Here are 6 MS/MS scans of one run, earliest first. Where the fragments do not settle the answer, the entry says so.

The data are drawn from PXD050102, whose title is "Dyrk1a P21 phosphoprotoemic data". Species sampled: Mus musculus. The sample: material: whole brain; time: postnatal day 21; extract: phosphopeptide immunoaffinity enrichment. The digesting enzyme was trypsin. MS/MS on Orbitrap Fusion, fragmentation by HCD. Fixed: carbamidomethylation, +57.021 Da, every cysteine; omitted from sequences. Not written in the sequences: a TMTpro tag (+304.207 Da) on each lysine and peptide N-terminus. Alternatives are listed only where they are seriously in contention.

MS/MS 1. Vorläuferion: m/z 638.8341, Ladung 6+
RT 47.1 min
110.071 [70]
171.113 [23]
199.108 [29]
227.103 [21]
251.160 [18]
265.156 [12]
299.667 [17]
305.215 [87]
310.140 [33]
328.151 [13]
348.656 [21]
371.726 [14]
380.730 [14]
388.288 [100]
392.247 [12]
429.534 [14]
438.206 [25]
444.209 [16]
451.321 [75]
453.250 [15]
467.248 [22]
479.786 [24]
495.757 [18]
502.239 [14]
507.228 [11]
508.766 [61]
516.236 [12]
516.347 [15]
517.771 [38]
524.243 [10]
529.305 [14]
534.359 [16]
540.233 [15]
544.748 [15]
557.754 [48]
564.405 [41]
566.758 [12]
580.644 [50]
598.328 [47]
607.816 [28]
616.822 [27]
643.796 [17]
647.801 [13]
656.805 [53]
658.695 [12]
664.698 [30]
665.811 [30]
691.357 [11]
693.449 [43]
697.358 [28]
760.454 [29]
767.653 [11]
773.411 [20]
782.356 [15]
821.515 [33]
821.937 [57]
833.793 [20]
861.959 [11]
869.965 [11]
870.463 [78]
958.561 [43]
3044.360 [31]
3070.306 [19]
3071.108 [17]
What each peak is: 451.321 y1; 564.405 y2; 869.965 y12++; 392.247 b1; 529.305 b2; 265.156 b2++; 348.656 b3++; 516.236 b6++; 566.758 b7++; 665.811 b9++; 444.209 b9+++; 697.358 b13+++; 598.328 b3-H3PO4; 299.667 b3-H3PO4++; 467.248 b6-H3PO4++; 507.228 b6-H2O++; 517.771 b7-H3PO4++; 557.754 b7-H2O++; 616.822 b9-H3PO4++; 656.805 b9-H2O++; 310.140 TPE-H2O internal; 328.151 TPE internal; 540.233 PPTED internal; 760.454 PETK internal; 110.071 imm(H); 305.215 tag ion
Best candidate: SHS[Phospho]PTHTPTPETKPPTEDELHQQIK
P(correct): 90%
Mods: phosphorylation on S3 | Molecular formula: C146[13C]21H267N38[15N]6O55P | Theoretical neutral mass: 3826.9713 Da | Neutral mass: 3826.961 Da

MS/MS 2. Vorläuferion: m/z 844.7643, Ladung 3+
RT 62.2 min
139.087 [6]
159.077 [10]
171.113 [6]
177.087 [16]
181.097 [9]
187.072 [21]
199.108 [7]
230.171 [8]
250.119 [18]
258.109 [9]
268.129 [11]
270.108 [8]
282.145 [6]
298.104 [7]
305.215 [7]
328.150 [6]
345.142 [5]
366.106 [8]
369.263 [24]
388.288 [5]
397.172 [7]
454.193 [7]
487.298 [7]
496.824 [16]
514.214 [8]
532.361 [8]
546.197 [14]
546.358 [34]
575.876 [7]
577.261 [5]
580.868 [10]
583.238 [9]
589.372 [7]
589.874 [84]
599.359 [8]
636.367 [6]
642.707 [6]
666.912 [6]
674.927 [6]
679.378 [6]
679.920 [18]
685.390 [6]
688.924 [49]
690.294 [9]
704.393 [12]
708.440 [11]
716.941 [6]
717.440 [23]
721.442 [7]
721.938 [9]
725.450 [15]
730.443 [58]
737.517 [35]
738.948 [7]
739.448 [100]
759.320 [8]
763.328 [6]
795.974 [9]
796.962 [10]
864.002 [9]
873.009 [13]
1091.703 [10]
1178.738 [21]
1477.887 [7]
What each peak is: 177.087 y2; 690.294 y7; 737.517 b1; 369.263 b1++; 496.824 b4++; 1091.703 b5; 546.358 b5++; 1178.738 b6; 589.874 b6++; 688.924 b8++; 1477.887 b9; 739.448 b9++; 159.077 y2-H2O; 345.142 y4-H2O; 759.320 y8-H3PO4; 580.868 b6-H2O++; 679.920 b8-H2O++; 730.443 b9-H2O++; 873.009 b12-H3PO4++; 171.113 PT-CO internal; 181.097 PT-H2O internal; 187.072 EG internal; 199.108 PT internal; 258.109 GEA internal; 328.150 PTE internal; 366.106 PTS[Phospho] internal; 514.214 PTEGE internal; 305.215 tag ion
Best candidate: KPASVSPTTPTS[Phospho]PTEGEAS
P(correct): 85%
Lower-ranked matches: KPASVSPTTPT[Phospho]SPTEGEAS - 10%
Mods: phosphorylation on S12 | Molecular formula: C93[13C]14H177N22[15N]4O41P | Theoretical neutral mass: 2531.2653 Da | Neutral mass: 2531.271 Da

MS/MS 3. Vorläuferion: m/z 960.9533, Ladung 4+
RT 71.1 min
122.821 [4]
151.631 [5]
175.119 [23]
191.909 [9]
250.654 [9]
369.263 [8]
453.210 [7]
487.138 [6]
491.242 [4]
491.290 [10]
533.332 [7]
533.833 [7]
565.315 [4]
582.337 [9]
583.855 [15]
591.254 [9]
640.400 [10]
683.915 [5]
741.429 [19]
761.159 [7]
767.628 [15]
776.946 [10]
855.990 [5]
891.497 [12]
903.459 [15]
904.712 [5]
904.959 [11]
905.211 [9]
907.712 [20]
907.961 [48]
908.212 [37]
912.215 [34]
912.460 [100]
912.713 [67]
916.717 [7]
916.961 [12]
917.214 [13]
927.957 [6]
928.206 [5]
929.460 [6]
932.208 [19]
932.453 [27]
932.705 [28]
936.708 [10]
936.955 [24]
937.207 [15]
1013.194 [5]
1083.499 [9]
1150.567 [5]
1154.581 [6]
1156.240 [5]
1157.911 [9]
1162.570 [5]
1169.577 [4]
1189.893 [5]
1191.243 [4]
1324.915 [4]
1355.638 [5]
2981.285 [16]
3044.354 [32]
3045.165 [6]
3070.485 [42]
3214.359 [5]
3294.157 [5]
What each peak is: no ion series assigned
Best candidate: unknown
Neutral mass: 3839.784 Da

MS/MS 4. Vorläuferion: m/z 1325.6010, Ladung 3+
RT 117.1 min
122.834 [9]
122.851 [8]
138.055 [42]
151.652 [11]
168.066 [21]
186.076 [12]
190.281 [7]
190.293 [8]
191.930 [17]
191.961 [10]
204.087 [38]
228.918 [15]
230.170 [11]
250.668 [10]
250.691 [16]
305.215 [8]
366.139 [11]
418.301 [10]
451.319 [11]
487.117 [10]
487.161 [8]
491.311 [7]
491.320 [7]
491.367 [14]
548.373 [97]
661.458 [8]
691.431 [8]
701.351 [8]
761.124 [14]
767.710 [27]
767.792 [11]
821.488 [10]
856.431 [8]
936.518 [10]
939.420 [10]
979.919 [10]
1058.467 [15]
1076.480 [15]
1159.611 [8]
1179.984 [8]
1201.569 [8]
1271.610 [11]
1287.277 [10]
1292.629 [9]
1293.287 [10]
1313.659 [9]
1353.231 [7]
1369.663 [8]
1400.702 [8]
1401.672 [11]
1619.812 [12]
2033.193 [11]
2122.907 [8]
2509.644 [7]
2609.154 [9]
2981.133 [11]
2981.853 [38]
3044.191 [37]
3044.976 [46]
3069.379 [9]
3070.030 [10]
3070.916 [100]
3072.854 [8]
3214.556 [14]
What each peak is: 451.319 y1; 548.373 y2; 661.458 y3; 821.488 y4; 936.518 y5; 1619.812 y11; 939.420 b6; 1076.480 b7; 1058.467 b7-H2O; 979.919 b15-H3PO4++; 305.215 tag ion
Best candidate: ESESSDHPPM[Oxidation]VS[Phospho]EEDISVGYSTFQDCLPK
P(correct): 85%
Mods: oxidation on M10 and phosphorylation on S12 | Molecular formula: C154[13C]14H259N36[15N]4O64PS2 | Theoretical neutral mass: 3973.7772 Da | Neutral mass: 3973.781 Da

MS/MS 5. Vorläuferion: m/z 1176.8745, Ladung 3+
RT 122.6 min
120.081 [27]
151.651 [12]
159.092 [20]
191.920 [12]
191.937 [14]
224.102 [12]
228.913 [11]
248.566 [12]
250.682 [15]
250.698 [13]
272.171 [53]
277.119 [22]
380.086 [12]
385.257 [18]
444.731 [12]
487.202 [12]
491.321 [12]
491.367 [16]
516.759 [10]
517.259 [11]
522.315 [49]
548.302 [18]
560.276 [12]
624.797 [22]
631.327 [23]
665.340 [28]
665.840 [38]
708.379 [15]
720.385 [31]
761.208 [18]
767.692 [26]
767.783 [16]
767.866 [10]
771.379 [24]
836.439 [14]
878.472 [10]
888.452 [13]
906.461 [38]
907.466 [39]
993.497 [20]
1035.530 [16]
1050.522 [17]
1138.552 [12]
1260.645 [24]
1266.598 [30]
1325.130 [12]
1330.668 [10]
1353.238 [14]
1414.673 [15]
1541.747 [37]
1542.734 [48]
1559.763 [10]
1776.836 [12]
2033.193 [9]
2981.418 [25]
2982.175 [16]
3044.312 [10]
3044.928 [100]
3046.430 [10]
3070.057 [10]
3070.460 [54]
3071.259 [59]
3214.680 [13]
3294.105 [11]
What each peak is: 272.171 y2; 385.257 y3; 522.315 y4; 708.379 y6; 836.439 y7; 907.466 y8; 1035.530 y9; 1260.645 y12; 548.302 b3; 720.385 b5; 906.461 b6; 993.497 b7; 1050.522 b8; 1266.598 b10; 665.340 y13-H3PO4++; 1541.747 y15-H3PO4; 771.379 y15-H3PO4++; 888.452 b6-H2O; 3046.430 b27-H3PO4; 878.472 a6; 277.119 EF internal; 380.086 PDS[Phospho] internal; 120.081 imm(F); 159.092 imm(W); 665.840 y13-H3PO4++ iso1
Best candidate: GGEATWSGSEFEISFPDS[Phospho]PGAQAQADHLPR
P(correct): 95%
Mods: phosphorylation on S18 | Molecular formula: C145[13C]7H224N39[15N]2O54P | Theoretical neutral mass: 3527.5955 Da | Neutral mass: 3527.602 Da

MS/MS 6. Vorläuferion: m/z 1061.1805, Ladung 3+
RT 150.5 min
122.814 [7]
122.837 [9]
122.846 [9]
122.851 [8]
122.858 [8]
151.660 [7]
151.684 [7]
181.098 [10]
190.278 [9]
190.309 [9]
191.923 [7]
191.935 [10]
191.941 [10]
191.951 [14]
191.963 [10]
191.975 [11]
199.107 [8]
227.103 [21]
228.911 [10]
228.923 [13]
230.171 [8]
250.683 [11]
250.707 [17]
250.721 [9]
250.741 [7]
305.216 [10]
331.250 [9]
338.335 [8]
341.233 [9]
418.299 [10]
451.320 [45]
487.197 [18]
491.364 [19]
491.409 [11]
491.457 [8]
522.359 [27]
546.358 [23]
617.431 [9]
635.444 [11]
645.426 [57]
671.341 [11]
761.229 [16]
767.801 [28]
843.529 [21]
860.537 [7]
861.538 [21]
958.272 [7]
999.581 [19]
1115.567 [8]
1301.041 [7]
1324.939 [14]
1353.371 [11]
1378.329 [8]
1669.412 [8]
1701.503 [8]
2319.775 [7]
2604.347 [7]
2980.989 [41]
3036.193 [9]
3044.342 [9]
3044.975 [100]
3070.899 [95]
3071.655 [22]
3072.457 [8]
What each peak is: 451.320 y1; 522.359 y2; 635.444 y3; 861.538 y5; 1115.567 y7; 671.341 y9++; 418.299 b1; 546.358 b2; 645.426 b3; 843.529 b5; 617.431 a3; 305.216 tag ion
Best candidate: LQVPTPEEM[Oxidation]SNLT[Phospho]PESS[Phospho]PELAK
P(correct): 40%
Lower-ranked matches: LQVPTPEEM[Oxidation]S[Phospho]NLTPESS[Phospho]PELAK - 15%; LQVPTPEEM[Oxidation]SNLT[Phospho]PES[Phospho]SPELAK - 15%; LQVPT[Phospho]PEEM[Oxidation]SNLTPESS[Phospho]PELAK - 10%
Neutral mass: 3180.520 Da